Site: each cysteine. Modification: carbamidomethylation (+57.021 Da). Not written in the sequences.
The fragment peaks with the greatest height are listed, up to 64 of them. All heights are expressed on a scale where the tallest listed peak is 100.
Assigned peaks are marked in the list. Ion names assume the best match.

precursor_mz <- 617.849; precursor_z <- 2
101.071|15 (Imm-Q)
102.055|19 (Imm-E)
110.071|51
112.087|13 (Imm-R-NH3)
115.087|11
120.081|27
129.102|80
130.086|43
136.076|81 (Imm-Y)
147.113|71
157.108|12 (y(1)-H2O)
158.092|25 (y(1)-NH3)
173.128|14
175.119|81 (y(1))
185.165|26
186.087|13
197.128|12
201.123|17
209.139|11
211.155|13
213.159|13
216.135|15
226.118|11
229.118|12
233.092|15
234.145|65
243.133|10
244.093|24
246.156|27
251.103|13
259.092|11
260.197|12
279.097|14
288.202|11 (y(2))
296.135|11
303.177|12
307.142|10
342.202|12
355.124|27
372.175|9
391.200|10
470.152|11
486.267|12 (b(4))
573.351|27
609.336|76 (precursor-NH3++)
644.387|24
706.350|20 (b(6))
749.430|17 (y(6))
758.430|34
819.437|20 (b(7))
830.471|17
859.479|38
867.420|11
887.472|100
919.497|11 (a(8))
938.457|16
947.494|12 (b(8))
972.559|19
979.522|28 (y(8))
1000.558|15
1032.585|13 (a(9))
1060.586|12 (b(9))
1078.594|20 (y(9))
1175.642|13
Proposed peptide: RVTEYGLQLR (firm)
Residues whose order the peaks leave open: T3-E4, Y5-G6

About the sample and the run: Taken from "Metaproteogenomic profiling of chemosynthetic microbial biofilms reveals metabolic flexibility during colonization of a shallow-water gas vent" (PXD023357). Recorded for this sample: organism: microbial mat metagenome (Epsilon- and Gammaproteobacteria); material: filamentous microbial biofilm; setting: shallow-water marine gas vent, about 3 m depth; extract: total protein, Laemmli buffer and urea, in-gel trypsin digest; method: label-free nanoLC-MS/MS, C18, Q Exactive HF, data-dependent acquisition. The peptides come from proteins digested with trypsin.